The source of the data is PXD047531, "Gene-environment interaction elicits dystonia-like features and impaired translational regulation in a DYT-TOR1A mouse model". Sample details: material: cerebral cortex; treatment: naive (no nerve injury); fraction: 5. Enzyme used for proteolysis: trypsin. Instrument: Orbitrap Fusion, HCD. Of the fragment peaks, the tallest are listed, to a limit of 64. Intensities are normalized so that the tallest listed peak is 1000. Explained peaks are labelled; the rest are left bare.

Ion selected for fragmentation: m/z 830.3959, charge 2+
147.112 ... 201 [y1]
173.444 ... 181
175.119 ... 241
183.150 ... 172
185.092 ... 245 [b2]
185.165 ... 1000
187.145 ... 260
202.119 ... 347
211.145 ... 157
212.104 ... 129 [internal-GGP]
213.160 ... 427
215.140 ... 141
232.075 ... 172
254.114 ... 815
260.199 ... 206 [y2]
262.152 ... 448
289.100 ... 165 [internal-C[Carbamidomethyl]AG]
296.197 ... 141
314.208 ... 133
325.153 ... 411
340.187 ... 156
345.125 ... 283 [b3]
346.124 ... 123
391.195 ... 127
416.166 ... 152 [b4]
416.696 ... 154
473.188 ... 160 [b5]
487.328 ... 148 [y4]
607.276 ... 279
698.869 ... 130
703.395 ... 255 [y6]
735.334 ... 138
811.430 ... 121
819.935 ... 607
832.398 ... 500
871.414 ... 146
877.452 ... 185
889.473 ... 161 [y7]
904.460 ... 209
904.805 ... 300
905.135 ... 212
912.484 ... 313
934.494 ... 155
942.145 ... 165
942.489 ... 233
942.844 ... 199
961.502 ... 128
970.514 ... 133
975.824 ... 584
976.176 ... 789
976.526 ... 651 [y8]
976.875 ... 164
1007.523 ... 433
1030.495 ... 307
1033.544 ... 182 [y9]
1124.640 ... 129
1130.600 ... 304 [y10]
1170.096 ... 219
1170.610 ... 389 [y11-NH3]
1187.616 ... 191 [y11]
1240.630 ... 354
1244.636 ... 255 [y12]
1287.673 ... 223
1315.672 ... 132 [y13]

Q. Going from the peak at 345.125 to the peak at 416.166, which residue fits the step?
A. A gap of 71.041 fits alanine (A), residue mass 71.037.

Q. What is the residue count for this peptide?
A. Residues: 16.

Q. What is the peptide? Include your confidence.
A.
- [Acetyl]-AAC[Carbamidomethyl]AGGPGSWSENILK (0.99)

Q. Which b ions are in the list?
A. b2, b3, b4 and b5.

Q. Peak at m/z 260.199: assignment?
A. That's y2 at m/z 260.199, in other words the last 2 residues (LK), charge 1+.

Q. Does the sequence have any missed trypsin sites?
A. It has none.

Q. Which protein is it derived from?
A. Protein FAM151B (Fam151b, D3YUE4), residues 2 to 17.